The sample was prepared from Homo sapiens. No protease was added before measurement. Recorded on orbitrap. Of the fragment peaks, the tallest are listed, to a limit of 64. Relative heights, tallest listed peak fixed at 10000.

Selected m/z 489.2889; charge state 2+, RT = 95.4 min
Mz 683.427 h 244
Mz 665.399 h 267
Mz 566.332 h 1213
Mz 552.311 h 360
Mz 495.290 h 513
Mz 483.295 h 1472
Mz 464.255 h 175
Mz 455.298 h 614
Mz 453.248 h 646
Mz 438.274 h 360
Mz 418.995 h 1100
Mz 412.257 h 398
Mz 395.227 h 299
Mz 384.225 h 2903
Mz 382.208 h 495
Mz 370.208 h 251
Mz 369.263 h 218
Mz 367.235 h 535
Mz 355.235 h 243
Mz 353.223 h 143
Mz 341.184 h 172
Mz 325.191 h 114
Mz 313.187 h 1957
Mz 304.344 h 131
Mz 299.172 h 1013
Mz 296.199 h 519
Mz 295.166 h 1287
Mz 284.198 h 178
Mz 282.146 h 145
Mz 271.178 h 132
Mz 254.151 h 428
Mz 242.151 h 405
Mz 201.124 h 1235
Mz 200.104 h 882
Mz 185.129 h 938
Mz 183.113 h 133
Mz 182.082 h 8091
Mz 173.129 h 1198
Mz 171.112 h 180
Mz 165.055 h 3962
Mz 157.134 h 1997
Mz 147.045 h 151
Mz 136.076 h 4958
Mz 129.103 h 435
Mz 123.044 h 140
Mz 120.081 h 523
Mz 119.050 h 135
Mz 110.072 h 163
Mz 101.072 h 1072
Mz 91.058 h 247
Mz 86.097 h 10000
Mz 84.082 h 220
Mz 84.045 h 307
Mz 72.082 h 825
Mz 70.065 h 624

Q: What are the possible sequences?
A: AIQAVLSLY, 0.99

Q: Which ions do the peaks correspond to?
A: y1 = 182.082, y2 = 295.166, b2 = 185.129, b3 = 313.187, b4 = 384.225, b5 = 483.295, a2 = 157.134, a5 = 455.298, internal-AV = 171.112, internal-LS-CO = 173.129, internal-LS-H2O = 183.113, internal-QA = 200.104, internal-LS = 201.124, internal-IQ = 242.151, internal-AVL = 284.198, internal-QAV = 299.172, internal-IQAV = 412.257, imm V = 72.082, imm Q-NH3 = 84.045, imm L/I = 86.097, imm Q = 101.072, imm Y = 136.076

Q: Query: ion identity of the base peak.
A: m/z 86.097, ion imm L/I, the immonium ion of leucine or isoleucine.

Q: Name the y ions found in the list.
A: y1 and y2.